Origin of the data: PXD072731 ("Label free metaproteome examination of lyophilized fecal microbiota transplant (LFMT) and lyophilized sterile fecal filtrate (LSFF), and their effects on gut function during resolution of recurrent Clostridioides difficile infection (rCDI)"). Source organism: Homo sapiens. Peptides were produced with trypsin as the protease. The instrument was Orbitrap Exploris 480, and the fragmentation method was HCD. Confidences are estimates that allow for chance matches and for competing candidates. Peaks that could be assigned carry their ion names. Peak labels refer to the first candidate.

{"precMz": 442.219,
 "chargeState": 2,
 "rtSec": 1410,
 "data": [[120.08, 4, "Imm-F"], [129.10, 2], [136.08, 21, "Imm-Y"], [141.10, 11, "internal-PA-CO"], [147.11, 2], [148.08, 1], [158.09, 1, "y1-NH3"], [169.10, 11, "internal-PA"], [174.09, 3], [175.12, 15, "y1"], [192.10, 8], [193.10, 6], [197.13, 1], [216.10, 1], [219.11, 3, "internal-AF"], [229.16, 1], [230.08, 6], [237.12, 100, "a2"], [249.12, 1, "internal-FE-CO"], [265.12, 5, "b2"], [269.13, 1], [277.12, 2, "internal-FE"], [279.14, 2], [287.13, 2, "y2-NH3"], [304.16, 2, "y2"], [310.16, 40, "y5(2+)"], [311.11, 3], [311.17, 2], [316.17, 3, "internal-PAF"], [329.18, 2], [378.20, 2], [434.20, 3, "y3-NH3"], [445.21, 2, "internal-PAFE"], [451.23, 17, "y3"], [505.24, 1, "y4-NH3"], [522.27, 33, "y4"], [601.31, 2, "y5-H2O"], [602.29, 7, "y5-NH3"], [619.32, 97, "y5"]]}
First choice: TYPAFER
Chance of being right: 99%
Mods: none
Theoretical neutral mass: 882.4236 Da
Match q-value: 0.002
Measured neutral mass: 882.423 Da